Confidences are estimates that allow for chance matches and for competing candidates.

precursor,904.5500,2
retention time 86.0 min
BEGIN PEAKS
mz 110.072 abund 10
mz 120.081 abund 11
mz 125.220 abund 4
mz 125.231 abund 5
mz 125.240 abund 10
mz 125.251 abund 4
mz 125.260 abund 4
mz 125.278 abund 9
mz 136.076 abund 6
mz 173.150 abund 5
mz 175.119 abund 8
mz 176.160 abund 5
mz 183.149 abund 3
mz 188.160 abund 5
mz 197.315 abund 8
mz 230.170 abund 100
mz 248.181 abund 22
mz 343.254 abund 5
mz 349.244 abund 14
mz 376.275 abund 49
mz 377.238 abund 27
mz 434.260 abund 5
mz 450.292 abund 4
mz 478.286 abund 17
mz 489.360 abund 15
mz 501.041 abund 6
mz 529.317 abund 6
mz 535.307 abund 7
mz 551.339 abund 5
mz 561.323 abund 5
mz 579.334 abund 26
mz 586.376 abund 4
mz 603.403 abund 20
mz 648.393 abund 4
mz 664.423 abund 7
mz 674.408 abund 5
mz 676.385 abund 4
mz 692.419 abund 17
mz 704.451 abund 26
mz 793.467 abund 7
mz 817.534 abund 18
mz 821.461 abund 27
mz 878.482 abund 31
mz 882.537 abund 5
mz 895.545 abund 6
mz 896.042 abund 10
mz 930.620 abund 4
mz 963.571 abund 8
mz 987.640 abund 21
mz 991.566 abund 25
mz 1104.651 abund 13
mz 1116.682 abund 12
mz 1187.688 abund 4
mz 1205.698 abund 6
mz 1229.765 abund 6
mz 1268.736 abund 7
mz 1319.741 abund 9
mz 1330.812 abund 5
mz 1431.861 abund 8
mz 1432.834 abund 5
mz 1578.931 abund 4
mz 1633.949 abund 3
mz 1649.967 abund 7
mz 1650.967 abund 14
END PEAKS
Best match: [TMT6plex]-FTTLEGLLTNIK[TMT6plex], probability 0.99
Modifications: a TMT 6/10/11-plex tag on the N-terminus and a TMT 6/10/11-plex tag on K12
Theoretical neutral mass: 1807.0861 Da
Precursor mass error: -0.4 ppm
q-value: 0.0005
Source protein: Zinc finger ZPR1-type domain-containing protein (A0A8C5FTU5)
Residues: 378-389
Organism: Gadus morhua
Neutral mass: 1807.085 Da
Order not fixed by the main ion series: none
Matched peaks:
ion	m/z
y1	376.275
y2	489.360
y3	603.403
y4	704.451
y5	817.534
y6	930.620
y7	987.640
y8	1116.682
y9	1229.765
y10	1330.812
y11	1431.861
b1	377.238
b2	478.286
b3	579.334
b4	692.419
b5	821.461
b6	878.482
b7	991.566
b8	1104.651
b9	1205.698
b10	1319.741
b11	1432.834
y3-NH3	586.376
b3-H2O	561.323
b4-H2O	674.408
b9-H2O	1187.688
a1	349.244
a2	450.292
a3	551.339
a4	664.423
a5	793.467
a7	963.571
p-H2O(2+)	895.545
p-NH3(2+)	896.042
Imm-F	120.081
intact tag	230.170

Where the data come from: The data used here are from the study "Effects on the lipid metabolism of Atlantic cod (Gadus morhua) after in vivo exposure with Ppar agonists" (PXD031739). This one is from Gadus morhua. Recorded for this sample: material: liver. Digestion was done with trypsin. Acquisition details: instrument Q Exactive, fragmentation HCD.